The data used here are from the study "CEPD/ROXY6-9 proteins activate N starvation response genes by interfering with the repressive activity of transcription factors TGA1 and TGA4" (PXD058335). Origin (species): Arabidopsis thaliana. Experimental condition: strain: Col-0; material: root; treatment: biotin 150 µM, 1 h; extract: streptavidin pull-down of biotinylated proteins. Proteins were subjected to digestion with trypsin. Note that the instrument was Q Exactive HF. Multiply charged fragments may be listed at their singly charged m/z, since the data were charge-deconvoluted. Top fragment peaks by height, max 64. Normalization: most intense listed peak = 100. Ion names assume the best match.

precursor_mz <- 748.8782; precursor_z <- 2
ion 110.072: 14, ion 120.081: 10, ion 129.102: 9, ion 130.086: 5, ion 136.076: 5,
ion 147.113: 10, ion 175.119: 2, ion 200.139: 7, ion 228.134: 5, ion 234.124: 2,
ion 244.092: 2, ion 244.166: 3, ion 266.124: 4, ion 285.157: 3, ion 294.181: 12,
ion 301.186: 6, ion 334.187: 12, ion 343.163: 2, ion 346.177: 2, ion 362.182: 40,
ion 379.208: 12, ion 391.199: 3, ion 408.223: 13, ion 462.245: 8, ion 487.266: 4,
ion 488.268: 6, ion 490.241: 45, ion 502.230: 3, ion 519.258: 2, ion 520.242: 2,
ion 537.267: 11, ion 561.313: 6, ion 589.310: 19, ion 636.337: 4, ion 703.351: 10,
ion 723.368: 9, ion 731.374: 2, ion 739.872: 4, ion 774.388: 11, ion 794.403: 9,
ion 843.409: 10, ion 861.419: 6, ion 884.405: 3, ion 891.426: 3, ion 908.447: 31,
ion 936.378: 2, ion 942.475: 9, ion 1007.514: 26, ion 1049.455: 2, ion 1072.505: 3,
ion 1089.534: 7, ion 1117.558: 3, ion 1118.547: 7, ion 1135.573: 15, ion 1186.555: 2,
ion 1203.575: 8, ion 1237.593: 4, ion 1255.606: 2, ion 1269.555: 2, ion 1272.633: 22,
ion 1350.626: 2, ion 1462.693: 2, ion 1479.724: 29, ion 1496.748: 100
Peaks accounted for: 147.11: y1; 294.18: y2; 408.22: y3; 537.27: y4; 636.34: y5; 723.37: y6; 794.40: y7; 908.45: y8; 1007.51: y9; 1135.57: y10; 1272.63: y11; 362.18: b3; 490.24: b4; 589.31: b5; 703.35: b6; 774.39: b7; 861.42: b8; 1089.53: b10; 1203.58: b11; 129.10: y1-H2O; 130.09: y1-NH3; 391.20: y3-NH3; 519.26: y4-H2O; 520.24: y4-NH3; 891.43: y8-NH3; 1117.56: y10-H2O; 1118.55: y10-NH3; 1255.61: y11-NH3; 843.41: b8-H2O; 942.48: b9-H2O; 1072.51: b10-NH3; 1186.56: b11-NH3; 334.19: a3; 462.25: a4; 561.31: a5; 739.87: precursor-H2O^2; 1496.75: precursor; 200.14: internal-QV-CO; 228.13: internal-QV; 244.09: internal-EN; 266.12: internal-HQ; 285.16: internal-VNA; 343.16: internal-VEN; 379.21: internal-LHQ; 110.07: immonium H; 120.08: immonium F
Proposed sequence: (-17.03)-QLHQVNASVENFK (99%)
Modified residues: cyclisation to pyroglutamate on the N-terminus; Formula: C66H101N19O21; Monoisotopic mass: 1495.7419 Da; Bonds covered: 11 of 12; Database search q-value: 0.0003; Measured neutral mass: 1495.742 Da